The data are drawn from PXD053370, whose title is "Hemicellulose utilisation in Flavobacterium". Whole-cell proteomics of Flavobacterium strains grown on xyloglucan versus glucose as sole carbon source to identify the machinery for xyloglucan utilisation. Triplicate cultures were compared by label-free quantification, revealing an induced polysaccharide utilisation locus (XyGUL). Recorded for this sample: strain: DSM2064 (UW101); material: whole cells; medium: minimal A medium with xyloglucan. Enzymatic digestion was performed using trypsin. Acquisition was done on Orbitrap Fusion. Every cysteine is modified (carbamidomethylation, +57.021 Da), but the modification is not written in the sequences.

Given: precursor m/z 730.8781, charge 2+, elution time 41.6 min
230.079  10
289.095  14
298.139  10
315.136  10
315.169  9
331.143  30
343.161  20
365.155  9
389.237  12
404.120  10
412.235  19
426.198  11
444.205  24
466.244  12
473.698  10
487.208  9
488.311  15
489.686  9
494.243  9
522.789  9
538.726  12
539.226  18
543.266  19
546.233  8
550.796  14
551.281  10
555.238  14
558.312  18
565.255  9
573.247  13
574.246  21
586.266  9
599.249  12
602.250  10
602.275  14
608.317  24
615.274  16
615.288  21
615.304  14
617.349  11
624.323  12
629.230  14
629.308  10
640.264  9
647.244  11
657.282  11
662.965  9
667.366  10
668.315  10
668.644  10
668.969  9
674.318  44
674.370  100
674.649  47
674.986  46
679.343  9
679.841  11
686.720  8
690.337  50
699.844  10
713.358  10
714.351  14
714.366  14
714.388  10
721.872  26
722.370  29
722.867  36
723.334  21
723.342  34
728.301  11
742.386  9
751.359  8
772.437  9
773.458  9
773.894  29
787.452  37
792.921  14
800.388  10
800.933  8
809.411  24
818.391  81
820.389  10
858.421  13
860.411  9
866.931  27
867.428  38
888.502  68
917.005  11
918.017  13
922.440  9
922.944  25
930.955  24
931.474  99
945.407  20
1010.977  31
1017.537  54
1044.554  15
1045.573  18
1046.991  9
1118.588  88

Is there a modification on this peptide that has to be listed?
No modification to report.

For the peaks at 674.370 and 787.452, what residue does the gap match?
The spacing comes out at 113.082. That corresponds to leucine or isoleucine (L/I), residue mass 113.084.

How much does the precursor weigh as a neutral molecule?
Neutral mass: 1459.742 Da; formula: (m/z − 1.00728) × 2.

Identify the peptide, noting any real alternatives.
DNITETLGEVLEK (confident)

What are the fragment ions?
ion	m/z
b2	230.08
a3	315.17
b3	343.16
y3	389.24
b4-H2O	426.20
b4	444.21
y4	488.31
y10-H2O^2	550.80
y10-NH3^2	551.28
b5-H2O	555.24
b5	573.25
y5	617.35
y6	674.37
precursor-H2O^2	721.87
precursor-NH3^2	722.37
precursor-NH3^2 13C	722.87
y7	787.45
y8	888.50
y9	1017.54
y10	1118.59

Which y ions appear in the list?
y3, y4, y5, y6, y7, y8, y9 and y10.

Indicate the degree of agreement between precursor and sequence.
The computed m/z is 730.8776; the error is therefore +0.7 ppm.

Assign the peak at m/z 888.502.
What appears at m/z 888.502 is y8, namely the last 8 residues (TLGEVLEK), charge 1+.

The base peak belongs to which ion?
The peak at m/z 674.370 is y6: the last 6 residues (GEVLEK), charge 1+.